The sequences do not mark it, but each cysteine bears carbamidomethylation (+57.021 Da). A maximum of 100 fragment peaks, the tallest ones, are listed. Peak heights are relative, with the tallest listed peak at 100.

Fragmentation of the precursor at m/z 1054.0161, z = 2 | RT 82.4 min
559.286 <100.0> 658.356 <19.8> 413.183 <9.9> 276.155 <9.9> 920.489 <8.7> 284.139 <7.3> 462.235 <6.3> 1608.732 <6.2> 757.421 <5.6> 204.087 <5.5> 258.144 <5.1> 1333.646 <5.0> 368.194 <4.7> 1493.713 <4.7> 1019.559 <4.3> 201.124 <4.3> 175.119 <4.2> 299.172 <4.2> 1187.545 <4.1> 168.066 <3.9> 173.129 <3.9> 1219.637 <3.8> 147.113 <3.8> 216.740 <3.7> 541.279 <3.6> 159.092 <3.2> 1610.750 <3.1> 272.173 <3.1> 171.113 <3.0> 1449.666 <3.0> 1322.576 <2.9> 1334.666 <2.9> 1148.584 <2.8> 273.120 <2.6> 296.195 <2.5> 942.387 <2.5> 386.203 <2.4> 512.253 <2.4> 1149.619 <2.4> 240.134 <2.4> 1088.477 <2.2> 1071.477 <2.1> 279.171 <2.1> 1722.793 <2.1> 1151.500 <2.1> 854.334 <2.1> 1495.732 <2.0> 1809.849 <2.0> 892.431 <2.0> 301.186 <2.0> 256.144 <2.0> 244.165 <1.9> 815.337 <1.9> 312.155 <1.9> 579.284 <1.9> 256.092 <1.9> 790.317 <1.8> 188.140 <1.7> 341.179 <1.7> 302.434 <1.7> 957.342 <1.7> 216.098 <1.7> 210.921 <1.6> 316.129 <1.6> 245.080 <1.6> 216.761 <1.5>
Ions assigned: 147.113 is y1, 276.155 is y2, 462.235 is y3, 559.286 is y4, 658.356 is y5, 757.421 is y6, 920.489 is y7, 1019.559 is y8, 1219.637 is y10, 1493.713 is y12, 1608.732 is y13, 171.113 is b2, 299.172 is b3, 386.203 is b4, 1088.477 is b10, 1187.545 is b11, 1449.666 is b13, 258.144 is y2-H2O, 541.279 is y4-H2O, 368.194 is b4-H2O, 173.129 is int. SL-CO, 201.124 is int. SL, 216.098 is int. QS, 256.144 is int. PW-CO, 273.120 is int. GQS, 284.139 is int. PW, 296.195 is int. VVP, 316.129 is int. WE, 413.183 is int. PWE, 512.253 is int. VPWE, 159.092 is immonium W
Best candidate: LGQSLDCNAEVYVVPWEK 99%
Modified residues: only the fixed ones
Calculated monoisotopic mass: 2106.0092 Da
Matched intensity: 74%
Bonds covered: 14 of 17
From protein: Kininogen-1 (KNG1, P01042)
Organism: Homo sapiens
Residues whose order the peaks leave open: L1-G2, C7-N8, A9-E10

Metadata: Organism: Homo sapiens. Conditions of this sample: material: wound fluid; clinical group: fingertip amputation wound; treatment: silicone finger cap. Protease used: trypsin. MS used: Q Exactive HF.